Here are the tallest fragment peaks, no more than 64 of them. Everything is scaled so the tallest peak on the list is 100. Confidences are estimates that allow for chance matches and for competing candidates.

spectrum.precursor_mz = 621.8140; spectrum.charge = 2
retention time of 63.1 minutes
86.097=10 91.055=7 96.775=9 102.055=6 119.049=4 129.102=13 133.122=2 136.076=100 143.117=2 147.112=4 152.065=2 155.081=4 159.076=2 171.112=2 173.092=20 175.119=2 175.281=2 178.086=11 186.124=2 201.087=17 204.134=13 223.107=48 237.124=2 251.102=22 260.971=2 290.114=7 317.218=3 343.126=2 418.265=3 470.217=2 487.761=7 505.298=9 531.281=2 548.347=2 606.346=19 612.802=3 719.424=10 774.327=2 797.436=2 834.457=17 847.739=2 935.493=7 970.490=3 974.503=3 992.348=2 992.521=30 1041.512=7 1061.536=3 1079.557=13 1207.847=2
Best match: YSGTDLTSTLGK
Confidence: 99%
Modified residues: none
Calculated monoisotopic mass: 1241.6139 Da
Mass error: -0.4 ppm
Bond coverage: 11 of 11
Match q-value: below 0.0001
Protein match: Glycine betaine/carnitine/choline-binding protein OpuCC (opuCC, O32243)
Residues: 91-102
Species: Bacillus subtilis
Peaks accounted for:
86.097=10 [imm. L/I] 91.055=7 [unknown] 96.775=9 [unknown] 102.055=6 [unknown] 119.049=4 [unknown] 129.102=13 [y1-H2O+] 133.122=2 [unknown] 136.076=100 [imm. Y] 143.117=2 [internal LG-CO] 147.112=4 [y1+] 152.065=2 [unknown] 155.081=4 [unknown] 159.076=2 [internal GT] 171.112=2 [internal LG] 173.092=20 [unknown] 175.119=2 [unknown] 175.281=2 [unknown] 178.086=11 [unknown] 186.124=2 [y2-H2O+] 201.087=17 [unknown] 204.134=13 [y2+] 223.107=48 [a2+] 237.124=2 [unknown] 251.102=22 [b2+] 260.971=2 [unknown] 290.114=7 [b3-H2O+] 317.218=3 [y3+] 343.126=2 [unknown] 418.265=3 [y4+] 470.217=2 [unknown] 487.761=7 [y10-H2O++] 505.298=9 [y5+] 531.281=2 [y11-H2O++] 548.347=2 [unknown] 606.346=19 [y6+] 612.802=3 [precursor-H2O++] 719.424=10 [y7+] 774.327=2 [unknown] 797.436=2 [unknown] 834.457=17 [y8+] 847.739=2 [unknown] 935.493=7 [y9+] 970.490=3 [unknown] 974.503=3 [y10-H2O+] 992.348=2 [unknown] 992.521=30 [y10+] 1041.512=7 [unknown] 1061.536=3 [y11-H2O+] 1079.557=13 [y11+] 1207.847=2 [unknown]

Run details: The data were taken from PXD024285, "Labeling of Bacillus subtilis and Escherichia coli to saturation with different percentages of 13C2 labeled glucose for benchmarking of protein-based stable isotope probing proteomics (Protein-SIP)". Species listed for the study: Escherichia coli and Bacillus subtilis subsp. subtilis 6051-HGW. Conditions of this sample: strain: ATCC 6051; material: cells; medium: Bacillus minimal medium with glucose; treatment: glucose-2-13C labeling; dose: 0% 13C2 glucose (natural abundance). Enzymatic digestion was performed using trypsin. Instrument used: Q Exactive Plus. Fragmentation used: HCD.